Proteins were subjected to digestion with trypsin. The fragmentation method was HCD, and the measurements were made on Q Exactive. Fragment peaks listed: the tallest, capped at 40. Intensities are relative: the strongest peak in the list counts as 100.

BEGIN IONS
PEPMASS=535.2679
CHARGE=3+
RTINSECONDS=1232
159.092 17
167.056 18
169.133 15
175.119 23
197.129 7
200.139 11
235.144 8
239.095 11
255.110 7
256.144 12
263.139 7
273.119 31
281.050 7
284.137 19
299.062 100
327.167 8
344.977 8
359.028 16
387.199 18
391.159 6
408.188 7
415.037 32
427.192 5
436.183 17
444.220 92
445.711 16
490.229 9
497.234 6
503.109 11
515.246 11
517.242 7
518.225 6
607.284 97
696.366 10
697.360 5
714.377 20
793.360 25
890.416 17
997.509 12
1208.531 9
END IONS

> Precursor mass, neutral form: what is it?
1602.782 Da [(m/z − 1.00728) × 3].

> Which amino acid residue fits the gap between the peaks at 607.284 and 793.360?
They sit 186.076 apart, and that matches tryptophan (W) (residue mass 186.079).

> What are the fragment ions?
175.119 y1 +R; 387.199 y3 +PD; 444.220 y4 +G; 607.284 y5 +Y; 793.360 y6 +W; 890.416 y7 +P; 445.711 y7^2; 1208.531 y11; 200.139 b2 +AK; 714.377 b8; 997.509 b10 +PW; 273.119 y2-NH3; 427.192 y4-NH3; 696.366 b8-H2O; 169.133 int PV-CO; 197.129 int PV; 256.144 int PW-CO; 284.137 int PW; 515.246 int PVSSGS; 159.092 W immonium

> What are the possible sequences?
- AKPVSSGSPWYGPDR (confidence 99%)

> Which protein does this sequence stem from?
Chlorophyll a-b binding protein 7, chloroplastic (CAB7, P27491, Nicotiana tabacum), residues 42 to 56; it is shared, with other genes numbering 25.

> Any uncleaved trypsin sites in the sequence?
None.

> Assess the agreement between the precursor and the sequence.
Error in ppm: +1.8 (calculated m/z 535.2670).